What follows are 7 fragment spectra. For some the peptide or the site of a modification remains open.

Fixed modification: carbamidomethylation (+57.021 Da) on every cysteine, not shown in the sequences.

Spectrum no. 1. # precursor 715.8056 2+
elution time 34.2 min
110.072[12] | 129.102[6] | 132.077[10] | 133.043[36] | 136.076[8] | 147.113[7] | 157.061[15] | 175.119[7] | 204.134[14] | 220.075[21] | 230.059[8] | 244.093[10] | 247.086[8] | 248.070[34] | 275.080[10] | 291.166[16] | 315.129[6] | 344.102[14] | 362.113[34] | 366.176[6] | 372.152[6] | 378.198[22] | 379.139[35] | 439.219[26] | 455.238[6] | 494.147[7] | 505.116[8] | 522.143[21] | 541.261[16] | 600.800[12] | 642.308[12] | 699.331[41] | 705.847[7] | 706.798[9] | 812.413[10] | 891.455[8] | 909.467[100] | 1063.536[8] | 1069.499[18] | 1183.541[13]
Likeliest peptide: CSNCPLGTYSSGK
Reliability: 0.99
Peak identities: 909.467: y9, 699.331: y7, 133.043: a1, 248.070: b2, 362.113: b3, 378.198: y4, 522.143: b4, 220.075: a2, 1069.499: y10, 541.261: y5, 291.166: y3, 344.102: b3-H2O, 204.134: y2, 1183.541: y11, 642.308: y6, 812.413: y8, 275.080: int NC, 706.798: precursor-H2O++, 136.076: immonium Y, 505.116: b4-NH3, 891.455: y9-H2O, 247.086: int NC-CO, 230.059: b2-H2O, 494.147: a4, 147.113: y1, 129.102: y1-H2O, 455.238: y9++

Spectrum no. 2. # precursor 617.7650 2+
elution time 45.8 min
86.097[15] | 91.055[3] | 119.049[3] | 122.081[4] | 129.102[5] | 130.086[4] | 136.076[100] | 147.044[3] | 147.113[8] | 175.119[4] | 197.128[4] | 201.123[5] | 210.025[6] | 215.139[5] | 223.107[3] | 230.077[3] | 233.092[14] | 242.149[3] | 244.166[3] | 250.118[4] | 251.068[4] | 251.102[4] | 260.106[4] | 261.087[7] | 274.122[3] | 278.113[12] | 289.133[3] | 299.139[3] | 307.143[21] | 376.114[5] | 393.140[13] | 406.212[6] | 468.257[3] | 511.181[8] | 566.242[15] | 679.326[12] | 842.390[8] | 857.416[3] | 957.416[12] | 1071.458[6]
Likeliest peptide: YNDYLCVCK
Reliability: 0.99
Peak identities: 136.076: immonium Y, 307.143: y2, 566.242: y4, 86.097: immonium L/I, 393.140: b3, 278.113: b2, 679.326: y5, 957.416: y7, 147.113: y1, 842.390: y6, 261.087: b2-NH3, 406.212: y3, 1071.458: y8, 129.102: y1-H2O, 376.114: b3-NH3, 130.086: y1-NH3, 250.118: a2, 260.106: b2-H2O, 274.122: int LC, 230.077: int ND, 289.133: y2-H2O

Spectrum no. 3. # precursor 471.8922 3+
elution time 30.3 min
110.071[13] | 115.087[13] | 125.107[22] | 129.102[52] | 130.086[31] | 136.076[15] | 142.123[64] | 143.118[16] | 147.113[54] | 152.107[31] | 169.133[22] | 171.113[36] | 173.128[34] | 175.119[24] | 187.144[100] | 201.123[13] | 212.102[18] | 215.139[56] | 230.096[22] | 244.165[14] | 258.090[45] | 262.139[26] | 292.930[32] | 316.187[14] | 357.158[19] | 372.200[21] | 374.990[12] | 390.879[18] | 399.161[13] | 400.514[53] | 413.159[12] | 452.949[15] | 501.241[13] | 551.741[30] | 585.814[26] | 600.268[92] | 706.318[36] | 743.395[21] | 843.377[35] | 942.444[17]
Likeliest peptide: LTPCVHGNCIDK
Reliability: 0.99
Peak identities: 187.144: a2, 600.268: y10++, 215.139: b2, 147.113: y1, 400.514: y10+++, 129.102: y1-H2O, 258.090: int PC, 706.318: y6, 843.377: y7, 130.086: y1-NH3, 551.741: y9++, 262.139: y2, 230.096: int PC-CO, 357.158: int PCV, 942.444: y8, 110.071: immonium H

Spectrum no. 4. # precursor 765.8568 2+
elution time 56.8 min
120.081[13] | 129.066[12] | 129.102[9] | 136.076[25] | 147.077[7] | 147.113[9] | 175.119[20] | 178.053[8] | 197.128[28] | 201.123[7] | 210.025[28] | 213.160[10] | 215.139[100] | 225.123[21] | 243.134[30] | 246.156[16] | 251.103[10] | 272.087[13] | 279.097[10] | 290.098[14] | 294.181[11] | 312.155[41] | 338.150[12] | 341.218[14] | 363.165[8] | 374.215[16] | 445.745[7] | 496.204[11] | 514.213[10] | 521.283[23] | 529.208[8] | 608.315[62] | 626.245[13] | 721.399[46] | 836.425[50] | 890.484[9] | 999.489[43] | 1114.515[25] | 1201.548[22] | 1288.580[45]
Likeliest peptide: ELSSDYDLSFQAR
Reliability: 0.99
Peak identities: 215.139: a2, 608.315: y5, 836.425: y7, 721.399: y6, 1288.580: y11, 999.489: y8, 312.155: b3-H2O, 243.134: b2, 1114.515: y9, 136.076: immonium Y, 521.283: y4, 1201.548: y10, 225.123: b2-H2O, 175.119: y1, 246.156: y2, 374.215: y3, 290.098: int SSD, 120.081: immonium F, 272.087: int SSD-H2O, 251.103: int DY-CO, 279.097: int DY, 514.213: b5-H2O, 363.165: int SFQ, 201.123: int LS

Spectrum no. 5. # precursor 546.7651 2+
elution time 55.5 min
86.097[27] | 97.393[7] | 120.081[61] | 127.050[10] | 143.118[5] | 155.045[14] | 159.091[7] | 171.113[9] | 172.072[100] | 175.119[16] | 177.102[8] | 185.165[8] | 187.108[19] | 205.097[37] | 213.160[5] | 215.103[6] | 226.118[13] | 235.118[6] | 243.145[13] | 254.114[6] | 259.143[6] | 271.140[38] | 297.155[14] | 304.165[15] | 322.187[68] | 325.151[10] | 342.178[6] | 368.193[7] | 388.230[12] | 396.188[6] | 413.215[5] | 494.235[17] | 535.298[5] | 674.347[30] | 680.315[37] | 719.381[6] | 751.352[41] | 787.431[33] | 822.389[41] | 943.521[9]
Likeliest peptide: GNVAAWGDFR
Reliability: 0.99
Peak identities: 172.072: b2, 322.187: y2, 120.081: immonium F, 751.352: y6, 822.389: y7, 271.140: b3, 680.315: y5, 494.235: y4, 175.119: y1, 155.045: b2-NH3, 243.145: a3, 325.151: b4-NH3, 171.113: int VA, 159.091: immonium W, 342.178: b4, 396.188: b5-NH3, 254.114: b3-NH3, 143.118: int VA-CO, 413.215: b5
Probably co-isolated: FGVLEEQLR/2 at m/z 545.80, with 205.097: b2, 304.165: b3, 674.347: y5, 787.431: y6, 943.521: y8

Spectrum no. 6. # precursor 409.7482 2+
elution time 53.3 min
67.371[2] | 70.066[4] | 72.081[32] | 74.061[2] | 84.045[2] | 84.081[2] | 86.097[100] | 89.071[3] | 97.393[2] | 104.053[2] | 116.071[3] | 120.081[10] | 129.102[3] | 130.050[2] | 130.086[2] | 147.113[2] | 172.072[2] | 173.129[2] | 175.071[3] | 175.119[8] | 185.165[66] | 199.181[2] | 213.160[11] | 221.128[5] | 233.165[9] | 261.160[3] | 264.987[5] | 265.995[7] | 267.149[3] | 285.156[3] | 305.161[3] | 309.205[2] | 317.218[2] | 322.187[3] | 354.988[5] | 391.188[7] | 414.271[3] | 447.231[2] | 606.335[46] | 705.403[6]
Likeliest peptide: LVGNLFR
Reliability: 0.80
Peak identities: 86.097: immonium L/I, 185.165: a2, 606.335: y5, 72.081: immonium V, 213.160: b2, 120.081: immonium F, 233.165: int LF-CO, 175.119: y1, 705.403: y6, 261.160: int LF, 322.187: y2, 305.161: y2-NH3, 285.156: int GNL, 172.072: int GN

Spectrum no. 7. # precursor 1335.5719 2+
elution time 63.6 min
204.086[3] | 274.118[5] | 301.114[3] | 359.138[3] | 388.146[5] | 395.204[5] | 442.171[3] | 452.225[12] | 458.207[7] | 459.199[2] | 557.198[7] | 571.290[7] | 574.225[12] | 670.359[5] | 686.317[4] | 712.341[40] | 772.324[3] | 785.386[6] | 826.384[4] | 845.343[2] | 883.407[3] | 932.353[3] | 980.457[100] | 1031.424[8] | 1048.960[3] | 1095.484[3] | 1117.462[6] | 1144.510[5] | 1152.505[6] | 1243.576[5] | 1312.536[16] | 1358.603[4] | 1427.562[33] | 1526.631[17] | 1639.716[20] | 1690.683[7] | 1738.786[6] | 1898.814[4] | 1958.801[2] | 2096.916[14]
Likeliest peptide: WSGQDPTCVLVDCGDPGNPYGGYR
Reliability: 0.99
Peak identities: 980.457: y9, 712.341: y6, 1427.562: y13, 1639.716: y15, 1526.631: y14, 1312.536: y12, 2096.916: y19, 452.225: y4, 574.225: b5, 1031.424: b9, 557.198: b5-NH3, 1690.683: b15, 571.290: int PTCVL, 458.207: int PTCV, 1738.786: y16, 1152.505: y11, 395.204: y3, 1243.576: b11, 1144.510: b10, 388.146: int SGQD, 274.118: b2, 670.359: int PTCVLV, 1898.814: y17, 826.384: y7, 1358.603: b12, 1048.960: y19++, 359.138: int PTC, 932.353: b8, 442.171: b4-NH3, 883.407: y8, 301.114: int GQD, 772.324: b7, 1095.484: y10, 459.199: b4, 1958.801: b18

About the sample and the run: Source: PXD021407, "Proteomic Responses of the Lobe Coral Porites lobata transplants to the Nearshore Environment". The sample was prepared from Porites lobata. Reciprocal transplant experiment with lobe coral colonies from a polluted nearshore site and a less polluted offshore site, testing whether the populations are locally adapted. Fragments of three colonies per population were back- or cross-transplanted for 30 days (4 origin-by-site treatments) and the coral host proteome was compared. Experimental condition: material: coral fragment; extract: host S9 post-mitochondrial protein fraction, tryptic digest. The peptides result from digestion with trypsin. The fragmentation method was HCD, and the measurements were made on Q Exactive.